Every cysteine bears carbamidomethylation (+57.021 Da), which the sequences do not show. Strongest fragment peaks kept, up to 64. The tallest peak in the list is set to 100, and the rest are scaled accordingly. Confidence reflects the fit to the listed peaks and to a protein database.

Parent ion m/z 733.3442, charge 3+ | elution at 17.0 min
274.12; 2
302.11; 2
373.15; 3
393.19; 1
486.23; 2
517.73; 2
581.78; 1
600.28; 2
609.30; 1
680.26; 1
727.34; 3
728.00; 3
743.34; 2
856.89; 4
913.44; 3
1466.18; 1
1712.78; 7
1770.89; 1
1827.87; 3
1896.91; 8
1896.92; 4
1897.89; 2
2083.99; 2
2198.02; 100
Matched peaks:
393.19	y2
680.26	y5
517.73	y9++
581.78	y10++
743.34	y13++
1712.78	y15
856.89	y15++
913.44	y16++
609.30	y16+++
1896.92	y17
302.11	b2
373.15	b3
486.23	b4
600.28	b5
274.12	a2
727.34	precursor-H2O+++
2198.02	precursor
Suggested sequence: DWALNIDHAKPGTVDGDW(diox)R
How sure: fairly confident
Close rivals: none in contention
Modified residues: dioxidation on W18 | Chemical formula: C96H140N28O32 | Theoretical neutral mass: 2197.0188 Da | Share of listed intensity explained: 88% | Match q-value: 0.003 | From protein: beta-galactosidase (Amuc_0824, B2UQC2) | Organism: Akkermansia muciniphila | Neutral mass: 2197.011 Da | Order not shown by the fragments: D1-W2, D7-A9, P11-V14, D15-D17, W18-R19

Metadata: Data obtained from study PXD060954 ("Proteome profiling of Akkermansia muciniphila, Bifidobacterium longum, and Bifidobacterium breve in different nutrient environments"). Taxonomy: Akkermansia muciniphila ATCC BAA-835. Cell pellets lysed in 8 M urea, reduced, FASP alkylation and trypsin digestion, C18 ZipTip desalting; nanoElute C18 (25 cm Aurora) separation on a timsTOF Pro in positive DDA-PASEF mode; spectral counting (NSAF) quantification. Sample details: strain: ATCC BAA-835; treatment: monoculture; medium: BHI base medium; material: cell pellet; time: 24 h. Cleavage enzyme: trypsin. The experiment used timsTOF Pro as its mass spectrometer.